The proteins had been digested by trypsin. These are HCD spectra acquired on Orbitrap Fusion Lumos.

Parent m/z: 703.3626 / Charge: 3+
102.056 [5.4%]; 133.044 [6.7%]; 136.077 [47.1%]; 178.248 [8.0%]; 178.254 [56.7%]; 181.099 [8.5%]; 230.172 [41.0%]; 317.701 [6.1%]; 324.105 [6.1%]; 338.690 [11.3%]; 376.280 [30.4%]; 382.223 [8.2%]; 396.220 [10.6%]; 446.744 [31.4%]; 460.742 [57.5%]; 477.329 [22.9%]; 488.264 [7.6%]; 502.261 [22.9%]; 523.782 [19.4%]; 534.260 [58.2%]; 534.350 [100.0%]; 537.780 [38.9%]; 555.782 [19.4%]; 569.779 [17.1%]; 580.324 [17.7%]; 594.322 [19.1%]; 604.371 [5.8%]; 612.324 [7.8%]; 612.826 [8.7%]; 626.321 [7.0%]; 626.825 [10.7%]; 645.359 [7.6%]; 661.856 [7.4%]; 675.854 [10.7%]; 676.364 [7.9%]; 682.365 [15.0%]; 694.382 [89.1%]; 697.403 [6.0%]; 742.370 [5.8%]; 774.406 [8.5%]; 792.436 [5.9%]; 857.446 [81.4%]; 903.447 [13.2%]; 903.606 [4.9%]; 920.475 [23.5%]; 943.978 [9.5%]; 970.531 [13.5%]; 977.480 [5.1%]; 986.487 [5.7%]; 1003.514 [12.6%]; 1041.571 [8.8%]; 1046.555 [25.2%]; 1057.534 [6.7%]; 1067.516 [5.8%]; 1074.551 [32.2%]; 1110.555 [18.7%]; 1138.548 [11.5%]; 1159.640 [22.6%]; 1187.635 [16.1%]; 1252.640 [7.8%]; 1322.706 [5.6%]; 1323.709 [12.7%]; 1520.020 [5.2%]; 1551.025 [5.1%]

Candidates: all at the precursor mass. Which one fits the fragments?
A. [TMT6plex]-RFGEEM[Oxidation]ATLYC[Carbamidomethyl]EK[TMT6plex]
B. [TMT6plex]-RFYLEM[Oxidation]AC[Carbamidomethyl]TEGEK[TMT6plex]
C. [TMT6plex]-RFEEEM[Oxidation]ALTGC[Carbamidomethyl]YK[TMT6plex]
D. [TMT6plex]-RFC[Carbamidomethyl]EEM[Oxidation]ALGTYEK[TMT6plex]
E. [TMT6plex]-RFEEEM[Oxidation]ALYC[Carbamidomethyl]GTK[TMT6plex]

Candidate E. Ion types: b and y; matched: 1 for A, 2 for B, 12 for C, 1 for D and 15 for E.

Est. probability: 0.99
Assignments:
y1	376.28
y2	477.33
y3	534.35
y4	694.38
y5	857.45
y6	970.53
y7	1041.57
b4^2	396.22
b5	920.48
b5^2	460.74
b6	1067.52
b6^2	534.26
b7	1138.55
b7^2	569.78
b8^2	626.32
y4-H2O^2	338.69
b3-NH3	645.36
b4-NH3	774.41
b5-NH3	903.45
b6-CH4SO	1003.51
b7-CH4SO	1074.55
b8-CH4SO	1187.64
a7	1110.56
int. YC[Carbamidomethyl]	324.11
imm(E)	102.06
imm(C(cam))	133.04
imm(Y)	136.08
whole tag	230.17
b8^2 isotope	626.83